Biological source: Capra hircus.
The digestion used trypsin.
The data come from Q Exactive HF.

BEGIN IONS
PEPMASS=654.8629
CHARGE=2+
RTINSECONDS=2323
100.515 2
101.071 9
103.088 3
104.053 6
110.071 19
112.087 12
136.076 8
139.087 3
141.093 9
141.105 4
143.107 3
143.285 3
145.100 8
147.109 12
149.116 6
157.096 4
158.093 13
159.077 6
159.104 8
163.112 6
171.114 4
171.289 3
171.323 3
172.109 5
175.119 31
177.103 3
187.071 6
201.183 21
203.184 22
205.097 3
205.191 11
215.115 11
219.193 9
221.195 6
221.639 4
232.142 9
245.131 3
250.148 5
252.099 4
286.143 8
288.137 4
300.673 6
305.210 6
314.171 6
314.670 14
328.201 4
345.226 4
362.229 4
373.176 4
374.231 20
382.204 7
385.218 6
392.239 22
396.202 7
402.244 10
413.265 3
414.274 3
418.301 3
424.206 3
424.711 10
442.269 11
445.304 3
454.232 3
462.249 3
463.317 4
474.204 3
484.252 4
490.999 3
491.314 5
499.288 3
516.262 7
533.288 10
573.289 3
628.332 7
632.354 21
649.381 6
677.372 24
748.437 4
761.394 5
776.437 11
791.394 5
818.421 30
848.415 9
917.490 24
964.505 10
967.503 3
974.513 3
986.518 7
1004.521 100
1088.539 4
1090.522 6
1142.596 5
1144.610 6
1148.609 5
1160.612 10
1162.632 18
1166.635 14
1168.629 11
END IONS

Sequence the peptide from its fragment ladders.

Charge 2+ and m/z 654.8629 put the neutral mass of the precursor at 1307.711 Da.

y ladder, starting at 19.018 for water plus a proton, read from the C-terminus:
y1 175.119: +156.101 = R
y2 232.142: +57.023 = G
y3 345.226: +113.084 = L/I
y4 402.244: +57.018 = G
y5 533.288: +131.044 = M
y6 632.354: +99.066 = V
y7 761.394: +129.040 = E
y8 818.421: +57.027 = G
y9 917.490: +99.069 = V
From the last y ion up to MH+: 391.23 = S with the terminal +304.21

In the b series, reading runs from the N-terminus and begins at a proton (1.007):
b1 392.239: +391.232 = S with the terminal +304.21
b2 491.314: +99.075 = V
b4 677.372: +186.058 = a mass that would fit A + D, or E + G
b5 776.437: +99.065 = V
b7 964.505: +188.068 = a mass that would fit G + M, or S + T
From the last b ion to the whole peptide (MH+, less water): 326.20 = a gap that this step does not resolve

Matched peptide: [+304.2054]-SVGEVMGIGR. Calculated mass: 1307.717 Da. Note that the steps do not separate L from I.

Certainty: 99%
Identified fragments:
104.053  imm. M
112.087  imm. R-NH3
158.093  y1-NH3
175.119  y1
215.115  y2-NH3
232.142  y2
288.137  internal-VMG
328.201  y3-NH3
345.226  y3
385.218  y4-NH3
392.239  b1
402.244  y4
463.317  a2
491.314  b2
516.262  y5-NH3
533.288  y5
632.354  y6
649.381  a4
677.372  b4
761.394  y7
776.437  b5
818.421  y8
917.490  y9
964.505  b7